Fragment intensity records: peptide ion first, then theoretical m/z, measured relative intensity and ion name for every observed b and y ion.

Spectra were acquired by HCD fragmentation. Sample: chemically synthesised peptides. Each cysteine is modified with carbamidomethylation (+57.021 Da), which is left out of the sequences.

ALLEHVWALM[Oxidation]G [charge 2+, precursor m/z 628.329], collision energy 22
185.128 10 b2
223.075 100 y2
298.213 3 b3
336.159 29 y3
407.196 18 y4
427.255 1 b4
460.753 6 b8(2+)
517.295 26 b9(2+)
536.268 6 y9(2+)
564.314 3 b5
590.813 81 b10(2+)
592.810 1 y10(2+)
593.275 7 y5
663.382 16 b6
692.344 2 y6
829.403 2 y7
849.462 30 b7
920.499 45 b8
958.445 5 y8
1033.583 91 b9
1071.529 10 y9

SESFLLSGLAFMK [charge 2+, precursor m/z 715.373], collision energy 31
147.113 15 y1
217.082 53 b2
278.153 15 y2
304.114 30 b3
425.222 21 y3
451.182 8 b4
496.259 19 y4
564.266 11 b5
609.343 5 y5
666.364 36 y6
677.350 2 b6
753.396 94 y7
764.383 2 b7
866.480 100 y8
979.565 60 y9
1126.633 19 y10
1213.665 37 y11

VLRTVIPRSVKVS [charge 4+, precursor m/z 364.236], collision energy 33
106.050 48 y1
205.118 39 y2
213.160 7 b2
235.658 4 b4(2+)
285.192 4 b5(2+)
333.213 4 y3
369.261 13 b3
386.737 46 y7(2+)
414.594 15 y11(3+)
417.275 83 b11(3+)
443.279 4 y8(2+)
452.289 100 y12(3+)
470.309 80 b4
511.827 46 b9(2+)
543.338 4 y10(2+)
569.377 59 b5
625.409 22 b11(2+)
682.461 9 b6
772.468 13 y7

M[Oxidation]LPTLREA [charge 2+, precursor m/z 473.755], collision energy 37
261.127 4 b2
343.695 8 y6(2+)
375.199 3 y3
488.283 7 y4
589.330 19 y5
686.383 100 y6
728.412 3 b6
799.467 4 y7